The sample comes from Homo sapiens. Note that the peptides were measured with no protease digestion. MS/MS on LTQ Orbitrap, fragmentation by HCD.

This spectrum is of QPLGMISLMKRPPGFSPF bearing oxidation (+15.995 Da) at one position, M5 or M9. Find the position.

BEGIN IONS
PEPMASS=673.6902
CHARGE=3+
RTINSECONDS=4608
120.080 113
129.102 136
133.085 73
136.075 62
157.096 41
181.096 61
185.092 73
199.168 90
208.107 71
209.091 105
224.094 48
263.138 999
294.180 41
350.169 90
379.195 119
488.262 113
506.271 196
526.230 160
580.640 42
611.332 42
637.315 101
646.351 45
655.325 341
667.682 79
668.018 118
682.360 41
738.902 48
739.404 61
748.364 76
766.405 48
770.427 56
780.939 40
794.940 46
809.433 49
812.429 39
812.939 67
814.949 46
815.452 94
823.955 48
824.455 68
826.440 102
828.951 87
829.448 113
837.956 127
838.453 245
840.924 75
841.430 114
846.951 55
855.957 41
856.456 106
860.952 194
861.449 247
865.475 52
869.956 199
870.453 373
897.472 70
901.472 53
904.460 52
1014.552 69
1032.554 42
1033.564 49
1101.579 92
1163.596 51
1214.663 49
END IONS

The signal assigned to y13²⁺ at 738.902, b8 at 856.456 and y10 at 1163.596 is compatible with M5 and not with M9. The modification is assigned to M5: QPLGM[Oxidation]ISLMKRPPGFSPF.

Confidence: 99%
Labelled peaks: 263.14 y2, 350.17 y3, 748.36 y7, 904.46 y8, 1032.55 y9, 1163.60 y10, 682.36 y12²⁺, 738.90 y13²⁺, 840.92 y15²⁺, 897.47 y16²⁺, 856.46 b8, 1014.55 y9-H2O, 865.48 y16-CH4SO²⁺, 208.11 b2-H2O, 209.09 b2-NH3, 379.20 b4-NH3, 526.23 b5-NH3, 838.45 b8-H2O, 826.44 b15-H2O²⁺, 869.96 b16-H2O²⁺, 870.45 b16-NH3²⁺, 667.68 prec-H2O³⁺, 157.10 int. SP-CO, 185.09 int. SP, 120.08 imm. F, 668.02 prec-H2O³⁺ 13C, 739.40 y13²⁺ 13C, 841.43 y15²⁺ 13C, 1033.56 y9 13C